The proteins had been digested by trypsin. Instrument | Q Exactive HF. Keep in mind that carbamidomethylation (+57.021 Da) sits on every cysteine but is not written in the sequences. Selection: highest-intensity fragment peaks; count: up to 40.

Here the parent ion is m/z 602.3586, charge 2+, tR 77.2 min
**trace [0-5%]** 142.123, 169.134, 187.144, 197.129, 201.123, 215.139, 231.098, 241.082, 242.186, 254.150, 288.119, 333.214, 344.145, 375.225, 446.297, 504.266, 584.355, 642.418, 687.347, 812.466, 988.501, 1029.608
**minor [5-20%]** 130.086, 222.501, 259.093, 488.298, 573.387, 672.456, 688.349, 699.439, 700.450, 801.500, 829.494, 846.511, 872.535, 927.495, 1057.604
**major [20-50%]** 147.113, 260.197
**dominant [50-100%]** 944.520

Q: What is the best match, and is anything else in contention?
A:
  RFALLVEDLK | 0.98

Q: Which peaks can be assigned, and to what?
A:
130.086 y1-NH3
147.113 y1
242.186 y2-H2O
260.197 y2
344.145 internal VED
375.225 y3
488.298 b4
504.266 y4
584.355 b5-NH3
672.456 a6
700.450 b6
801.500 a7
812.466 b7-NH3
829.494 b7
927.495 b8-NH3
944.520 b8
1029.608 a9
1057.604 b9

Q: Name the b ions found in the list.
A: b4, b6, b7, b8 and b9.